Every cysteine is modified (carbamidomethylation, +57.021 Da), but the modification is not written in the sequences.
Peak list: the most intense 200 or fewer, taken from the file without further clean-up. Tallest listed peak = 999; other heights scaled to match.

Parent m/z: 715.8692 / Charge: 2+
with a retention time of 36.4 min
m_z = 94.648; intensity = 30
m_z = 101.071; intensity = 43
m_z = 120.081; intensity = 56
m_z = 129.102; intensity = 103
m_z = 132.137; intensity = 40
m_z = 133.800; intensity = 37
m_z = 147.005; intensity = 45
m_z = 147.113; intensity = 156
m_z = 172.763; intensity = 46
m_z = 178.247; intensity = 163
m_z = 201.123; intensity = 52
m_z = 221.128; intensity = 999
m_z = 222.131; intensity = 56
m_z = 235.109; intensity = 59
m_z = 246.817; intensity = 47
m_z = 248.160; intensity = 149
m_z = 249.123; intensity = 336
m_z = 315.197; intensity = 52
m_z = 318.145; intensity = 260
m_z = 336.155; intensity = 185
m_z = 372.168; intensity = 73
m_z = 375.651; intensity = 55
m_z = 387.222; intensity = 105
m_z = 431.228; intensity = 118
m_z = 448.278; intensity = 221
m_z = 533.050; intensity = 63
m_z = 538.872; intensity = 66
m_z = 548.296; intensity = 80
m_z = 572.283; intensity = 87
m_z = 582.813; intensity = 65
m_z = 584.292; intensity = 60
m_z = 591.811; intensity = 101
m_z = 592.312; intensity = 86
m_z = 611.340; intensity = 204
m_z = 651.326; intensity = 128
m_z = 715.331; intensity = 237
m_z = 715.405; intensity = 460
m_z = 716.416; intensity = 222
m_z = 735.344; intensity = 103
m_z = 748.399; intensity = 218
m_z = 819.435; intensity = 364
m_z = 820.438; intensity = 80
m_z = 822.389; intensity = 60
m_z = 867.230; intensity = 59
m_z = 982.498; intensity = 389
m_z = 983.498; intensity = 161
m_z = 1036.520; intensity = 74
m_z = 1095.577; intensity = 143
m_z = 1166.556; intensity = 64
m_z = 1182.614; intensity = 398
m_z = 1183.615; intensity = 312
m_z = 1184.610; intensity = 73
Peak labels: 221.128 a2, 1182.614 y10, 982.498 y8, 819.435 y7, 249.123 b2, 1183.615 y10 iso1, 318.145 b3-18, 448.278 y4, 748.399 y6, 611.340 y5, 336.155 b3, 983.498 y8 iso1, 147.113 y1, 248.160 y2, 1095.577 y9, 431.228 b4-18, 129.102 y1-18, 591.811 y10^2, 592.312 y10^2 iso1, 548.296 y9^2, 820.438 y7 iso1, 1184.610 y10 iso2, 372.168 int(YAH), 235.109 int(FS), 222.131 a2 iso1, 120.081 imm(F), 201.123 int(SL)
Sequence: TFSLYAHYSLTK - secure
Modified residues: none; Calculated mass: 1429.7242 Da; Backbone bonds with an ion: 9 of 11; Stretches of unproven order: T1-F2, S9-L10

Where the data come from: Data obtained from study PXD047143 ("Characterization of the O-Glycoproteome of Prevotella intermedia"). Species of origin: Prevotella intermedia ATCC 25611 = DSM 20706. Sample details: strain: ATCC 25611. Cleavage enzyme: trypsin. What were the spectra measured on? Orbitrap Fusion Lumos.